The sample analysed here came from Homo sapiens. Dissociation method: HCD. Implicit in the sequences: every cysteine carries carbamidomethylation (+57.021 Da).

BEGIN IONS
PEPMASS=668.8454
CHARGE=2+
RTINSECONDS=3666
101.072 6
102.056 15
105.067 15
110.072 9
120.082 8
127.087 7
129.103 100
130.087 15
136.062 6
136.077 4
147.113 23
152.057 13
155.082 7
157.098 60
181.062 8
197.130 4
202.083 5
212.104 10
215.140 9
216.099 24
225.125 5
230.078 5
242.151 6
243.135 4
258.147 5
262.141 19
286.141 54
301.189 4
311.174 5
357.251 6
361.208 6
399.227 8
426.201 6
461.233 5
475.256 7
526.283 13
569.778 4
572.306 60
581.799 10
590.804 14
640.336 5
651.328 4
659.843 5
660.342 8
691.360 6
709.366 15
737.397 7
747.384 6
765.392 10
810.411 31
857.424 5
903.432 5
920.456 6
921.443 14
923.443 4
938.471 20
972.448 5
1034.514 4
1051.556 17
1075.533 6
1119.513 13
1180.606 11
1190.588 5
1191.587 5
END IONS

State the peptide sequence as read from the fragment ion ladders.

Precursor m/z = 668.8454, charge = 2+, neutral mass = 1335.676 Da.

In the y series, reading runs from the C-terminus and begins at water plus a proton (19.018):
y1 147.113: +128.095 = K
y2 262.141: +115.028 = D
y3 361.208: +99.067 = V
y4 475.256: +114.048 = N
y5 572.306: +97.050 = P
y6 709.366: +137.060 = H
y7 810.411: +101.045 = T
y8 938.471: +128.060 = Q
y9 1051.556: +113.085 = L/I
y10 1180.606: +129.050 = a mass that would fit E
Whole peptide (MH+) minus the last y ion: 156.08 = a gap that may be G + V (this step gives no order)

Here is the b series, read from the N-terminus and starting from a proton (1.007):
b? 157.098: +156.091 = a gap that may be R, or G + V (this step gives no order)
b? 286.141: +129.043 = a mass that would fit E
b? 399.227: +113.086 = L/I
b? 765.392: +366.165 = a gap of unknown composition
b? 1190.588: +425.196 = a gap of unknown composition
MH+ - H2O - last b ion: 128.08 = K

The steps fix {156.091}{129.043}LQTHPNVDK, where a mass stands for residues that they leave open. Read L as L or I.

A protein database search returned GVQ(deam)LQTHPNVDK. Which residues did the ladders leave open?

156.091 Da is GV, whose residues add up to 156.090.
129.043 Da is Q(deam), whose residues add up to 129.043.
Total: 1335.678 Da calculated, 1335.676 Da from the precursor.

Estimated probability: 0.99
Peaks accounted for:
a2+	129.103
y5+	572.306
b2+	157.098
b3+	286.141
y7+	810.411
y1+	147.113
y8+	938.471
y2+	262.141
y9+	1051.556
y1-NH3+	130.087
y6+	709.366
y10++	590.804
y8-NH3+	921.443
y9++	526.283
y10+	1180.606
internal PN	212.104
y10-H2O++	581.799
b7+	765.392
imm(H)	110.072
internal Q(deam)L-CO	215.140
precursor-NH3++	660.342
b4+	399.227
a7+	737.397
y4+	475.256
y3+	361.208
imm(Q)	101.072
y6-H2O+	691.360
internal PNVD	426.201
y8-H2O+	920.456
internal LQ	242.151
b7-H2O+	747.384
internal PNV	311.174
precursor-H2O++	659.843
b11+ iso1	1191.587
b11+	1190.588
y11++	640.336
a3+	258.147
internal Q(deam)L	243.135